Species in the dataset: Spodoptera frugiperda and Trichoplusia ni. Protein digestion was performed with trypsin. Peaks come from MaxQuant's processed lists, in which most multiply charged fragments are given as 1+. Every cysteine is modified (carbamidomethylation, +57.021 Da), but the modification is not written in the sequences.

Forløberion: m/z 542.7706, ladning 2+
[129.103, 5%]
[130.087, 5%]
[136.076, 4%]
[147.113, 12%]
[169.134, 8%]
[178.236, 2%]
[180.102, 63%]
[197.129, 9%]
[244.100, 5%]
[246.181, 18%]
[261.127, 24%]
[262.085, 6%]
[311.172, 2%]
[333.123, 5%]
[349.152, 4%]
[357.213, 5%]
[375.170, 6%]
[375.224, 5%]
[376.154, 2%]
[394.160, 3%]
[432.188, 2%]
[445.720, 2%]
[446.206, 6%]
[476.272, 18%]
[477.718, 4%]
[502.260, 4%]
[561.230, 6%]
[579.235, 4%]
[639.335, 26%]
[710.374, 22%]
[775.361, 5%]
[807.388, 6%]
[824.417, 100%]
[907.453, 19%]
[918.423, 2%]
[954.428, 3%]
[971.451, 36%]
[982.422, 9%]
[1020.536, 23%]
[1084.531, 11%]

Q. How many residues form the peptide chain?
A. Its length is 9 residues.

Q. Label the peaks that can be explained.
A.
ion	m/z
y7	824.42
y8	971.45
y5	639.34
b2	261.13
y6	710.37
y8-CH4SO	907.45
y4	476.27
y2	246.18
y1	147.11
parent	1084.53
b2-CH4SO	197.13
int M[+15.9949]N	262.09
b3	375.17
b4	446.21
y7-NH3	807.39
y3	375.22
y3-H2O	357.21
y1-H2O	129.10
int M[+15.9949]NA	333.12
y1-NH3	130.09
b7-CH4SO	775.36
int NAY	349.15
imm(Y)	136.08
y8-NH3^2+	477.72
int YTE	394.16
y8-NH3	954.43
b3-CH4SO	311.17

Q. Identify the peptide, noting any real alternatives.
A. LM[+15.9949]NAYTEVK
ID confidence: 99%
Alternatives: none found